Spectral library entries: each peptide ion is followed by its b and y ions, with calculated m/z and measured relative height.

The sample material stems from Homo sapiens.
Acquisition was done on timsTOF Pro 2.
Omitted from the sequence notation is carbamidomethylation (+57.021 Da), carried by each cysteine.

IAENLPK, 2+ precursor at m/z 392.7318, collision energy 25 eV
* m/z 244.166, rel 549, label y2
* m/z 314.171, rel 200, label b3
* m/z 357.250, rel 235, label y3
* m/z 428.214, rel 200, label b4
* m/z 471.293, rel 350, label y4
* m/z 541.298, rel 215, label b5
* m/z 600.335, rel 280, label y5
* m/z 671.372, rel 999, label y6

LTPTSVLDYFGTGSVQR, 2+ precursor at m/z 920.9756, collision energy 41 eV
* m/z 402.246, rel 188, label y3
* m/z 413.239, rel 492, label b4
* m/z 489.278, rel 174, label y4
* m/z 500.271, rel 652, label b5
* m/z 546.299, rel 999, label y5
* m/z 599.340, rel 854, label b6
* m/z 647.347, rel 449, label y6
* m/z 704.369, rel 753, label y7
* m/z 712.424, rel 319, label b7
* m/z 827.451, rel 709, label b8
* m/z 851.437, rel 159, label y8
* m/z 990.514, rel 463, label b9
* m/z 1014.500, rel 145, label y9
* m/z 1129.527, rel 608, label y10
* m/z 1137.583, rel 304, label b10
* m/z 1242.611, rel 159, label y11

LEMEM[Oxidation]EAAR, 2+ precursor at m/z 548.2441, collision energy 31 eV
* m/z 243.134, rel 833, label b2
* m/z 317.193, rel 333, label y3
* m/z 374.174, rel 275, label b3
* m/z 446.236, rel 628, label y4
* m/z 593.271, rel 679, label y5
* m/z 722.314, rel 999, label y6
* m/z 853.354, rel 788, label y7
* m/z 982.397, rel 275, label y8

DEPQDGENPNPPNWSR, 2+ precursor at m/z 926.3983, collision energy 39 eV
* m/z 470.188, rel 953, label b4
* m/z 585.215, rel 674, label b5
* m/z 659.326, rel 534, label y5
* m/z 756.379, rel 534, label y6
* m/z 771.279, rel 651, label b7
* m/z 870.422, rel 256, label y7
* m/z 885.322, rel 999, label b8
* m/z 967.474, rel 604, label y8
* m/z 1081.517, rel 558, label y9
* m/z 1096.418, rel 581, label b10

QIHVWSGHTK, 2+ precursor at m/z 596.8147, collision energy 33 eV
* m/z 379.209, rel 489, label b3
* m/z 385.219, rel 595, label y3
* m/z 442.241, rel 138, label y4
* m/z 478.277, rel 500, label b4
* m/z 529.273, rel 414, label y5
* m/z 715.352, rel 999, label y6
* m/z 751.389, rel 308, label b6
* m/z 808.410, rel 319, label b7
* m/z 814.421, rel 117, label y7
* m/z 951.480, rel 159, label y8

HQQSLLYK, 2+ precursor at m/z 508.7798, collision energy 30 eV
* m/z 266.125, rel 548, label b2
* m/z 310.176, rel 451, label y2
* m/z 394.183, rel 370, label b3
* m/z 423.260, rel 999, label y3
* m/z 481.215, rel 774, label b4
* m/z 536.344, rel 370, label y4
* m/z 594.299, rel 564, label b5
* m/z 623.376, rel 193, label y5
* m/z 707.383, rel 935, label b6
* m/z 751.435, rel 693, label y6
* m/z 870.447, rel 693, label b7
* m/z 879.493, rel 177, label y7

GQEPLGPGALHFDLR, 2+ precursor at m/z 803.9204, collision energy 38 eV
* m/z 288.203, rel 606, label y2
* m/z 315.130, rel 999, label b3
* m/z 412.183, rel 281, label b4
* m/z 525.267, rel 494, label b5
* m/z 550.298, rel 112, label y4
* m/z 582.288, rel 303, label b6
* m/z 687.357, rel 629, label y5
* m/z 800.441, rel 471, label y6
* m/z 807.400, rel 359, label b9
* m/z 871.478, rel 528, label y7
* m/z 1025.553, rel 337, label y9
* m/z 1057.542, rel 236, label b11
* m/z 1082.574, rel 505, label y10
* m/z 1195.658, rel 247, label y11
* m/z 1292.711, rel 359, label y12

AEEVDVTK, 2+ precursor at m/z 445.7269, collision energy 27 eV
* m/z 248.160, rel 435, label y2
* m/z 330.130, rel 884, label b3
* m/z 347.229, rel 252, label y3
* m/z 462.256, rel 420, label y4
* m/z 544.225, rel 244, label b5
* m/z 561.324, rel 541, label y5
* m/z 690.367, rel 999, label y6
* m/z 819.409, rel 275, label y7

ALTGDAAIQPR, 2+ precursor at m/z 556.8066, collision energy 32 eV
* m/z 272.172, rel 57, label y2
* m/z 286.176, rel 115, label b3
* m/z 343.198, rel 129, label b4
* m/z 400.230, rel 368, label y3
* m/z 513.314, rel 545, label y4
* m/z 529.262, rel 268, label b6
* m/z 584.352, rel 621, label y5
* m/z 600.299, rel 48, label b7
* m/z 655.389, rel 999, label y6
* m/z 770.416, rel 239, label y7
* m/z 827.437, rel 339, label y8
* m/z 928.485, rel 449, label y9

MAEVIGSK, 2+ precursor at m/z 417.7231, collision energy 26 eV
* m/z 203.085, rel 367, label b2
* m/z 234.145, rel 184, label y2
* m/z 291.166, rel 836, label y3
* m/z 332.127, rel 192, label b3
* m/z 404.250, rel 628, label y4
* m/z 431.196, rel 122, label b4
* m/z 503.319, rel 477, label y5
* m/z 632.361, rel 999, label y6
* m/z 703.398, rel 877, label y7

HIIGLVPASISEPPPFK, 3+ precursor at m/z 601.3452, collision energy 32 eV
* m/z 251.150, rel 156, label b2
* m/z 293.173, rel 181, label y5^2+
* m/z 294.181, rel 169, label y2
* m/z 364.234, rel 107, label b3
* m/z 391.234, rel 222, label y3
* m/z 401.253, rel 177, label b8^2+
* m/z 421.256, rel 271, label b4
* m/z 488.287, rel 460, label y4
* m/z 501.269, rel 173, label y9^2+
* m/z 534.340, rel 559, label b5
* m/z 585.314, rel 90, label y11^2+
* m/z 585.340, rel 999, label y5
* m/z 609.348, rel 189, label b12^2+
* m/z 633.408, rel 535, label b6
* m/z 634.848, rel 119, label y12^2+
* m/z 714.382, rel 144, label y6
* m/z 730.461, rel 99, label b7
* m/z 801.414, rel 226, label y7
* m/z 801.498, rel 49, label b8
* m/z 888.530, rel 160, label b9
* m/z 914.498, rel 90, label y8
* m/z 1001.530, rel 99, label y9
* m/z 1001.614, rel 53, label b10
* m/z 1072.567, rel 144, label y10
* m/z 1169.620, rel 90, label y11

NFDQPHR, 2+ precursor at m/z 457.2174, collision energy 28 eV
* m/z 262.119, rel 42, label b2
* m/z 312.178, rel 150, label y2
* m/z 377.146, rel 254, label b3
* m/z 409.231, rel 999, label y3
* m/z 505.204, rel 143, label b4
* m/z 537.289, rel 414, label y4
* m/z 602.257, rel 90, label b5
* m/z 652.316, rel 707, label y5
* m/z 799.385, rel 90, label y6